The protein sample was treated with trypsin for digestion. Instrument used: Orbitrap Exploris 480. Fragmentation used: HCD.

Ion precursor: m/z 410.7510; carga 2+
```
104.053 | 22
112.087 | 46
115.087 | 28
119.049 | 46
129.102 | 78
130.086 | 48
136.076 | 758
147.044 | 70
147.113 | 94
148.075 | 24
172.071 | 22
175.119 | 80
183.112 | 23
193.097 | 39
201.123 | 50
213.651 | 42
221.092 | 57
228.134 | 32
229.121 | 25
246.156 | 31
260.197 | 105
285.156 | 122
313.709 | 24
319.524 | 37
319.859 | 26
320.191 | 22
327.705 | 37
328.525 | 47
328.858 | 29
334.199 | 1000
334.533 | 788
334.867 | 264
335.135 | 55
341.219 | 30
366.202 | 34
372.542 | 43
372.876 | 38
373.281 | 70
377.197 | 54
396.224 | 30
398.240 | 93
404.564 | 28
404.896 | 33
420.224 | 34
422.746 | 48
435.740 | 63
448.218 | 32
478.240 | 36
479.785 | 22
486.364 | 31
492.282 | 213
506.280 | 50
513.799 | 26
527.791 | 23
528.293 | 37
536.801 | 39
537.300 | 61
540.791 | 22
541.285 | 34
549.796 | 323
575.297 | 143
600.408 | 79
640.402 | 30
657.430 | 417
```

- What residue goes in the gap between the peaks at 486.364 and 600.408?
  The residue matching the gap of 114.044 is asparagine (N), residue mass 114.043.

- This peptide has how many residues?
  Residue count: 7.

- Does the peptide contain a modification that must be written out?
  Nope.

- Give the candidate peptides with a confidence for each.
  YGNIILK
Est. probability: 0.99

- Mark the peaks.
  {"y1-H2O": 129.102, "y1-NH3": 130.086, "Imm-Y": 136.076, "y1": 147.113, "a2": 193.097, "b2": 221.092, "y2": 260.197, "internal GNI": 285.156, "b3": 335.135, "internal NII": 341.219, "y3": 373.281, "internal GNII": 398.240, "a4": 420.224, "b4": 448.218, "y4": 486.364, "y5": 600.408, "y6-NH3": 640.402, "y6": 657.430}

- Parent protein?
  RbsD or FucU transport (Amuc_2101, B2UPN2), residues 126 to 132.

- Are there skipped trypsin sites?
  Zero missed sites.

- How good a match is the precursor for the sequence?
  The theoretical value, m/z 410.7500, yields a relative error of +2.4 ppm.

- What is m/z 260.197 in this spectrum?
  The peak at m/z 260.197 belongs to y2, i.e. the last 2 residues (LK), charge 1+.